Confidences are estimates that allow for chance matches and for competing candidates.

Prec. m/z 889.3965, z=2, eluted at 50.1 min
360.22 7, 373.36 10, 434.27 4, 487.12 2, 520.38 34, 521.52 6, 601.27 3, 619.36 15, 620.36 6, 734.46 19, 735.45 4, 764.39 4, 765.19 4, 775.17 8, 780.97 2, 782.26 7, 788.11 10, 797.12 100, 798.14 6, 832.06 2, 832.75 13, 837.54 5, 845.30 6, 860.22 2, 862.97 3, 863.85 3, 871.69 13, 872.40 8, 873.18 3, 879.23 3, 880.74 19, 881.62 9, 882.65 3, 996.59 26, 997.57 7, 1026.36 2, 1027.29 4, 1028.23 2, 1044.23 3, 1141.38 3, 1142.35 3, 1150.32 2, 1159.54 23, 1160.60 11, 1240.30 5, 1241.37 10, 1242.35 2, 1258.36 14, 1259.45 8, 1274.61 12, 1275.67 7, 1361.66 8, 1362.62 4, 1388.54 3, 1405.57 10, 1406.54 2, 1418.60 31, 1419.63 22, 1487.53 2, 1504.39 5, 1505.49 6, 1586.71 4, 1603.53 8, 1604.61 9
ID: NAC(pam)GSDYDFDVFVVR 90%
Modified residues: propionamide on C3; Mass error: +0.4 ppm; Matched intensity: 80%; Cleavages seen: 10 of 14; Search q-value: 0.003; Species: Mus musculus; Neutral mass: 1776.778 Da
Peak assignments: b3 = 360.22; y3 = 373.36; b5-NH3 = 487.12; y4 = 520.38; y4 M+1 = 521.52; b6-H2O = 601.27; y5 or b6 = 619.36; y6 = 734.46; y6 M+1 = 735.45; b7-H2O = 764.39; b7 = 782.26; y13-H2O²⁺ = 788.11; y13²⁺ = 797.12; y14²⁺ = 832.75; b8-H2O = 879.23; precursor-H2O²⁺ = 880.74; y8 = 996.59; y8 M+1 = 997.57; b9-H2O = 1026.36; b9-NH3 = 1027.29; b9-NH3 M+1 = 1028.23; b9 = 1044.23; b10-H2O = 1141.38; y9 or b10 = 1159.54; b11-NH3 = 1241.37; b11-NH3 M+1 = 1242.35; b11 = 1258.36; b11 M+1 = 1259.45; y10 = 1274.61; y10 M+1 = 1275.67; y11 = 1361.66; y11 M+1 = 1362.62; b12-NH3 = 1388.54; b12 = 1405.57; b12 M+1 = 1406.54; y12 = 1418.60; y12 M+1 = 1419.63; b13-NH3 = 1487.53; b14-NH3 = 1586.71; b14 = 1603.53; b14 M+1 = 1604.61

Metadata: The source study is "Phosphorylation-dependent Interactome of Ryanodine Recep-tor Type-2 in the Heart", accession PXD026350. Species sampled: Mus musculus. Conditions of this sample: material: heart ventricle lysate; treatment: IgG isotype control antibody. Protease: trypsin. MS2 spectra: CID, acquired on LTQ Orbitrap Discovery. Fragment masses are of low resolution, good to about 0.5 m/z.